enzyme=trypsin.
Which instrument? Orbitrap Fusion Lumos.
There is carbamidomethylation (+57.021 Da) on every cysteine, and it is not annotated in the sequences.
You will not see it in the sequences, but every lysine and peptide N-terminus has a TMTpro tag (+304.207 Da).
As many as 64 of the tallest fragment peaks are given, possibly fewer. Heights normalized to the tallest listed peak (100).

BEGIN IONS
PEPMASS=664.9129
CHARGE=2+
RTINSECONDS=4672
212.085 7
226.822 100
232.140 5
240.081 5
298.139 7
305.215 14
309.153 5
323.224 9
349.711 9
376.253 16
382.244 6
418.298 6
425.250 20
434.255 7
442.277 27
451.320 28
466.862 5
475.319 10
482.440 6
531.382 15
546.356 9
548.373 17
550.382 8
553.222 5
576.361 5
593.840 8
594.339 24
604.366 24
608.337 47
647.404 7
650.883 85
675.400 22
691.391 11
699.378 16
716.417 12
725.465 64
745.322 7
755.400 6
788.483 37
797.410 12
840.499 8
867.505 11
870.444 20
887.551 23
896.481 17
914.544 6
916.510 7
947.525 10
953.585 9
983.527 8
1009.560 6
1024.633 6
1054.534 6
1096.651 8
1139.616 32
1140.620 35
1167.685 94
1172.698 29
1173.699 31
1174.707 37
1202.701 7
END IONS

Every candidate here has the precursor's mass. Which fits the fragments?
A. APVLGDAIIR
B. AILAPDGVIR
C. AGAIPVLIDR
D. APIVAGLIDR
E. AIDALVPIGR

It's E: AIDALVPIGR.

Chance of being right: 0.99
Fragment matches: y2 (232.140), cleaved tag (305.215), b1 (376.253), y4-NH3 (425.250), y4 (442.277), a3 (576.361), b3 (604.366), a4 (647.404), b4 (675.400), y7 (725.465), b5 (788.483), y8 (840.499), b6 (887.551), y9 (953.585)